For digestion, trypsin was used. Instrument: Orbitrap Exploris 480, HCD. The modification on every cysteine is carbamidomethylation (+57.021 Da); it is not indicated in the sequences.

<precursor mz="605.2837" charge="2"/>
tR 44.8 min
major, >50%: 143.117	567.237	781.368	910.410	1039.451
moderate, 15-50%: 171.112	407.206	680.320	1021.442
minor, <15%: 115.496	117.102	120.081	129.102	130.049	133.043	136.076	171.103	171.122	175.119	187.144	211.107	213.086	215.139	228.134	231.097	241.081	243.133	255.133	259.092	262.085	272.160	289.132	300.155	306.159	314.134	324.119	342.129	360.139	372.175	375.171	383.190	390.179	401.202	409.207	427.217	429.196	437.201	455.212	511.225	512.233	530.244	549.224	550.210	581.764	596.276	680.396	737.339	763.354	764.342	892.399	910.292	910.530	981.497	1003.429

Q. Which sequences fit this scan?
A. GLEETLCTMR, 0.99

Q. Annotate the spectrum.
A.
mz,ion
133.043,Imm-C(cam)
143.117,a2
171.112,b2
175.119,y1
187.144,int. TL-CO
213.086,int. ET-H2O
215.139,int. TL
231.097,int. ET
241.081,int. EE-H2O
243.133,int. LE
259.092,int. EE
262.085,int. CT
272.160,a3
289.132,y2-NH3
300.155,b3
306.159,y2
342.129,int. EET-H2O
360.139,int. EET
372.175,int. LEE
375.171,int. TLC
390.179,y3-NH3
401.202,a4
407.206,y3
429.196,b4
511.225,y8-H2O^2+
512.233,b5-H2O
530.244,b5
549.224,y4-H2O
550.210,y4-NH3
567.237,y4
596.276,precursor-H2O^2+
680.320,y5
763.354,y6-H2O
764.342,y6-NH3
781.368,y6
892.399,y7-H2O
910.410,y7
1021.442,y8-H2O
1039.451,y8

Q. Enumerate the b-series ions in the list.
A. b2, b3, b4 and b5.

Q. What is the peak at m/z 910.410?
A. The peak at m/z 910.410 is the ion y7, which here means the last 7 residues (ETLCTMR), charge 1+.

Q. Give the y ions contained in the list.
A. y1, y2, y3, y4, y5, y6, y7 and y8.

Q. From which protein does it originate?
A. Cruciferin CRU4 (CRU4, P33522, Brassica napus), residues 277 to 286 (other genes whose proteins hold it: 5).